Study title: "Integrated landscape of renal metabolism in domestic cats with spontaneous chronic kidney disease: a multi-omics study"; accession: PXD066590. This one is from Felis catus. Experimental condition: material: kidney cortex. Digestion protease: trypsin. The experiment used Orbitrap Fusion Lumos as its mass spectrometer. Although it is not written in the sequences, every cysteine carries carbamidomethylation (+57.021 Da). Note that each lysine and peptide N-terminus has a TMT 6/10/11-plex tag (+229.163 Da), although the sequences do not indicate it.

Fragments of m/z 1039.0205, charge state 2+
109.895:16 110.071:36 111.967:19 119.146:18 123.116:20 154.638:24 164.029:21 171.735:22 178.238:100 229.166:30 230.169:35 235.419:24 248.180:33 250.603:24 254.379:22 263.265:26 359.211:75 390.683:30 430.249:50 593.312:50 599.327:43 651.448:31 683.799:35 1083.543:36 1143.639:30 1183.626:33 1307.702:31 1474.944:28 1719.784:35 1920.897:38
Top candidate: EAYMGNVLQGGEGQAPAR, 90%
Mods: only the fixed ones
Elemental formula: C85[13C]4H142N25[15N]O29S
Theoretical neutral mass: 2076.0261 Da
Precursor error: +0.2 ppm
Share of listed intensity explained: 28%
Backbone bonds with an ion: 5 of 17
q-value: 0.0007
Stretches of unproven order: M4-V7, L8-E12, G13-R18
Assigned peaks: b1 at 359.211, b3 at 593.312, b2 at 430.249, y6 at 599.327, y11 at 1083.543, intact tag at 230.169